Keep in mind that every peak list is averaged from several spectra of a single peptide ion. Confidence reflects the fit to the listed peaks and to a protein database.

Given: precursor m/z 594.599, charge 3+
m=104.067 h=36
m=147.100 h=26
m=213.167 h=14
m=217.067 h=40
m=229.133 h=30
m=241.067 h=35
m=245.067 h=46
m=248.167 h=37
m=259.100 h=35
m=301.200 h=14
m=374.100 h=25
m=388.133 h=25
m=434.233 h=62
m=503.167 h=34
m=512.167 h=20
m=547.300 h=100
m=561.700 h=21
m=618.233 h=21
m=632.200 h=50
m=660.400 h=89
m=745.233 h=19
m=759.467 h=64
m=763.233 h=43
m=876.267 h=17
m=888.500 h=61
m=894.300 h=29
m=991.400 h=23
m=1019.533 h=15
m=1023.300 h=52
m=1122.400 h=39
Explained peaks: 248.17 [y2], 388.13 [internal EEE], 434.23 [y4], 503.17 [b4], 547.30 [y5], 632.20 [b5], 660.40 [y6], 745.23 [b6-H2O], 759.47 [y7], 763.23 [b6], 876.27 [b7-H2O], 888.50 [y8], 894.30 [b7], 1019.53 [y9], 1023.30 [b8], 1122.40 [b9]
First choice: DEEEEMMEVLLDATK - 99%
Mods: none; Calculated monoisotopic mass: 1780.7747 Da; Cleavages seen: 9 of 14; Taxon: Rattus norvegicus; Stretches of unproven order: D1-E4, D12-A13, T14-K15

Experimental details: This one is from Rattus norvegicus. Fragment ions were generated by CID.